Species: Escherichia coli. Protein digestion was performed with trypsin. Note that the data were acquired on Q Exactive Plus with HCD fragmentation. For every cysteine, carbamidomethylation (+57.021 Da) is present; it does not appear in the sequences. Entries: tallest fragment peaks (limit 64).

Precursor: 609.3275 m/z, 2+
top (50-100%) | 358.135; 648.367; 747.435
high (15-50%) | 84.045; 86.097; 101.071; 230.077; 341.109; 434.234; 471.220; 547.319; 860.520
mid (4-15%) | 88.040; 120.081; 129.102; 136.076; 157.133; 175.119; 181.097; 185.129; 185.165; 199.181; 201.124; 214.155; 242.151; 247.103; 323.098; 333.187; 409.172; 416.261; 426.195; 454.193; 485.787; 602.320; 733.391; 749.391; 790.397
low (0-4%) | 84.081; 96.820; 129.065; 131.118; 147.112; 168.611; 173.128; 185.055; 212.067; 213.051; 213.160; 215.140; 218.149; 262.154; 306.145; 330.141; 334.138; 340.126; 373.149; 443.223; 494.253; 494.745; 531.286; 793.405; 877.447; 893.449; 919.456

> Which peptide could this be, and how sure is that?
DNQIVTLTASR
How sure: 0.99
Not ruled out: none

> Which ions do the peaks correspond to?
175.119 y1 +R
262.154 y2 +S
333.187 y3 +A
434.234 y4 +T
547.319 y5 +L
648.367 y6 +T
747.435 y7 +V
860.520 y8 +I
230.077 b2 +DN
358.135 b3 +Q
471.220 b4 +I
485.787 y9-H2O 2+
212.067 b2-H2O
213.051 b2-NH3
340.126 b3-H2O
341.109 b3-NH3
454.193 b4-NH3
88.040 a1
330.141 a3
443.223 a4
173.128 int. VT-CO
201.124 int. VT
214.155 int. QI-CO
215.140 int. TL
242.151 int. QI
84.045 imm. Q-NH3
86.097 imm. L/I
101.071 imm. Q
Likely interfering peptide: LVQQFADAGIR (2+), giving b2 213.160, y4 416.261, y5 531.286, y6 602.320, y7 749.391, y8 877.447